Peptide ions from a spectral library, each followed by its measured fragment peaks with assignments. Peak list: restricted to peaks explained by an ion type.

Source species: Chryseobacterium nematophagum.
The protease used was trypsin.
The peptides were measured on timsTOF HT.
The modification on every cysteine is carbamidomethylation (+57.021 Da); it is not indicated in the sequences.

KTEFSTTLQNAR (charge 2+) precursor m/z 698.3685
[1395.726] 100 (precursor)
[890.468] 6 (y8)
[1267.629] 5 (y11)
[1037.538] 4 (y9)
[803.445] 4 (y7)
[601.345] 3 (y5)
[1166.582] 2 (y10)
[702.391] 2 (y6)
[488.257] 2 (y4)
[689.848] 2 (precursor-NH3++)
[593.294] 1 (b5)
[506.255] 1 (b4)
Estimated probability: 99%

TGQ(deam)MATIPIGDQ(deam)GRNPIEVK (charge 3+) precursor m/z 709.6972
[1423.759] 100 (y13)
[1708.929] 48 (y16)
[1839.969] 33 (y17)
[1536.835] 20 (y14)
[819.447] 15 (y15++)
[490.200] 7 (b5)
[1690.920] 6 (y16-H2O)
[288.118] 6 (b3)
[1969.019] 5 (y18)
[686.320] 5 (b7-H2O)
[1213.627] 5 (y11)
[1821.961] 5 (y17-H2O)
[1951.006] 4 (y18-H2O)
[472.189] 4 (b5-H2O)
[419.162] 3 (b4)
[573.236] 3 (b6-H2O)
[1041.568] 3 (y9)
[591.250] 2 (b6)
[911.488] 2 (y17-H2O++)
[456.767] 2 (y8++)
[704.342] 2 (b7)
[2008.024] 1 (y19-H2O)
[304.136] 1 (internal-MAT)
[1619.869] 1 (y15-H2O)
[318.110] 1 (internal-GQ(deam)M)
[1013.517] 1 (y19++)
[912.536] 1 (y8)
Estimated probability: 95%

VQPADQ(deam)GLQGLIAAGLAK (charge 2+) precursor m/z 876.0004
[1523.846] 100 (y16)
[813.517] 7 (y9)
[941.577] 4 (y10)
[530.333] 3 (y6)
[1651.908] 3 (y17)
[1111.683] 2 (y12)
[643.419] 2 (y7)
[938.458] 2 (b9)
[1505.823] 2 (y16-H2O)
[583.275] 2 (internal-PADQ(deam)GL)
[866.984] 2 (precursor-H2O++)
[313.225] 1 (y3-H2O)
[413.164] 1 (internal-PADQ(deam))
[756.501] 1 (y8)
[640.292] 1 (b6)
[753.425] 1 (y16-H2O++)
[810.394] 1 (b8)
[1240.729] 1 (y13)
[782.402] 1 (a8)
[817.447] 1 (y17-H2O++)
Estimated probability: 90%

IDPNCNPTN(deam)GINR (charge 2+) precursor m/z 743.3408
[1257.568] 100 (y11)
[772.395] 24 (y7)
[1485.680] 16 (precursor)
[1372.595] 10 (y12)
[886.439] 9 (y8)
[1046.471] 7 (y9)
[1240.543] 6 (y11-NH3)
[459.268] 5 (y4)
[1160.513] 4 (y10)
[714.288] 3 (b6)
[620.277] 3 (y11-H2O++)
[486.176] 3 (internal-PNCN)
[1355.567] 3 (y12-NH3)
[675.341] 2 (y6)
[600.246] 2 (b5)
[574.297] 2 (y5)
[372.134] 2 (internal-PNC)
Estimated probability: 98%